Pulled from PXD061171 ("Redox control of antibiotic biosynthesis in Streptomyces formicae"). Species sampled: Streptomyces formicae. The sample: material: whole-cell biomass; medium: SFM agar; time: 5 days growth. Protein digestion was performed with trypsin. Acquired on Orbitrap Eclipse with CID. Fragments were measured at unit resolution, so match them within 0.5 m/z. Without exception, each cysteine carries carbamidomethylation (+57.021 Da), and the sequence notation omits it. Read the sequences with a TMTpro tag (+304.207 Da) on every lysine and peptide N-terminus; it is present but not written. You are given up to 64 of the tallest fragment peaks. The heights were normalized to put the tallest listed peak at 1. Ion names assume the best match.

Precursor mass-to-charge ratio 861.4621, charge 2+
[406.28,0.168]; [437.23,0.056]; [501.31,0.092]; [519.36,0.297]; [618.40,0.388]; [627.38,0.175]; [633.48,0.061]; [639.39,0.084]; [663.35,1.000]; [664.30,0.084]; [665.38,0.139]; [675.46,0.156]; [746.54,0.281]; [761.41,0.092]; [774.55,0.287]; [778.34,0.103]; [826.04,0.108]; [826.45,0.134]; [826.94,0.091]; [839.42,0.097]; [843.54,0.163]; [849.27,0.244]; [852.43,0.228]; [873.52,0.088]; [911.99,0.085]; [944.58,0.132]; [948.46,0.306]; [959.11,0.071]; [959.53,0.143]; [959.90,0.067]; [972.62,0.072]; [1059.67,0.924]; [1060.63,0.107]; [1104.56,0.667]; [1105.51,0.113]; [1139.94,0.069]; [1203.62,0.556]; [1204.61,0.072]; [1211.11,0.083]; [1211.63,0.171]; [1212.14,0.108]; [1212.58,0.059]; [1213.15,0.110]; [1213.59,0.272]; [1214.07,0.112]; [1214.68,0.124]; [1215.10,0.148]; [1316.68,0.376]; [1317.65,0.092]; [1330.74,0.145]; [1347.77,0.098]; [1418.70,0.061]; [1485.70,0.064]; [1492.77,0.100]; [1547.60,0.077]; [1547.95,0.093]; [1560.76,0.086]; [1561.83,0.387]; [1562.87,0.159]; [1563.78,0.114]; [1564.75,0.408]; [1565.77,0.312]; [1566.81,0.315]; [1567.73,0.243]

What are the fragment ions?
ion	m/z
y6	663.35
b8	1059.67
y11	1104.56
y12	1203.62
b3	618.40
y13	1316.68
y9	948.46
b2	519.36
b5	774.55
a5	746.54
y8	849.27
p-H2O^2	852.43
b1	406.28
b4	675.46
b7	944.58
y11 M+1	1105.51
b8 M+1	1060.63
y7	778.34
b11	1347.77
b13	1547.95
y13 M+1	1317.65
b2-H2O	501.31
b6	873.52
y6 M+1	664.30
y12 M+1	1204.61
b12	1418.70

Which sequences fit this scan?
TIVGVVADCGAAER (very high)

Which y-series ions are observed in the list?
y6, y7, y8, y9, y11, y12 and y13.